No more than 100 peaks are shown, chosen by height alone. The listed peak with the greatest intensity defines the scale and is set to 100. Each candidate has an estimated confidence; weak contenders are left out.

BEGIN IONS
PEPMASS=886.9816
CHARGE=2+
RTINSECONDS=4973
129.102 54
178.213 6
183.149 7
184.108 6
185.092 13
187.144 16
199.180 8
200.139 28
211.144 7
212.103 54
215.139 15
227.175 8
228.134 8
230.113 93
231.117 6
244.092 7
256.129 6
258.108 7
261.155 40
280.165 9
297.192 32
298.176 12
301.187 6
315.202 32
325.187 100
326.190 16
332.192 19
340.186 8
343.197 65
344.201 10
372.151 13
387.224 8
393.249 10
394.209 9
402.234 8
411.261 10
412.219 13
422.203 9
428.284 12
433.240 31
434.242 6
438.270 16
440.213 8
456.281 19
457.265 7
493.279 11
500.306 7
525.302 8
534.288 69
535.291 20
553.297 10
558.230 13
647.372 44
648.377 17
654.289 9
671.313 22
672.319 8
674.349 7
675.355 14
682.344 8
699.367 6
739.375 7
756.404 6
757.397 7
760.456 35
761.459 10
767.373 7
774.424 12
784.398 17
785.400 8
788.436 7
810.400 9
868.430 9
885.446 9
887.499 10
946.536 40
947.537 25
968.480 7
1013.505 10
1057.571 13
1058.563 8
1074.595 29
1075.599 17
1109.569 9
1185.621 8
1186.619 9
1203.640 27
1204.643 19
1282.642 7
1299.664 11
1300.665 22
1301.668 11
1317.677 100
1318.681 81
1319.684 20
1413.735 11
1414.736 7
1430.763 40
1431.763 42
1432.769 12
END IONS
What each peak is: 261.155 y2 +KN | 332.192 y3 +A | 433.240 y4 +T | 534.288 y5 +T | 647.372 y6 +L | 760.456 y7 +L | 946.536 y8 +W | 1074.595 y9 +Q | 1203.640 y10 +E | 1317.677 y11 +N | 1430.763 y12 +I | 230.113 b3 +GAT | 343.197 b4 +L | 456.281 b5 +I | 699.367 b7 +NE | 1013.505 b9 +QW | 1057.571 y9-NH3 | 1185.621 y10-H2O | 1186.619 y10-NH3 | 1299.664 y11-H2O | 1413.735 y12-NH3 | 212.103 b3-H2O | 325.187 b4-H2O | 438.270 b5-H2O | 553.297 b6-NH3 | 682.344 b7-NH3 | 810.400 b8-NH3 | 1109.569 b10-NH3 | 315.202 a4 | 428.284 a5 | 187.144 int TL-CO | 199.180 int LI-CO | 200.139 int AK | 215.139 int TL | 227.175 int LI | 228.134 int IN | 244.092 int NE | 258.108 int EQ | 301.187 int TAK | 372.151 int NEQ | 387.224 int LTTA | 402.234 int TTAK | 558.230 int NEQW | 231.117 b3 isotope | 326.190 b4-H2O isotope | 344.201 b4 isotope | 434.242 y4 isotope | 535.291 y5 isotope | 648.377 y6 isotope | 761.459 y7 isotope | 947.537 y8 isotope | 1075.599 y9 isotope | 1204.643 y10 isotope | 1318.681 y11 isotope | 1319.684 y11 2nd isotope | 1414.736 y12-NH3 isotope | 1431.763 y12 isotope | 1432.769 y12 2nd isotope
Likeliest peptide: GATLINEQWLLTTAKN
Estimated confidence: 99%
Other contenders: n/a
Mods: none
Formula: C79H129N21O25
Monoisotopic mass: 1771.9468 Da
Mass error: +1.0 ppm
Cleavages seen: 12 of 15
Stretches of unproven order: G1-T3, K15-N16

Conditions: Organism(s): Homo sapiens. Sample details: extract: HLA-I bound peptides (immunoprecipitation). Peptides analyzed as is, no protease digest. Run on Orbitrap Fusion Lumos, fragmented with HCD.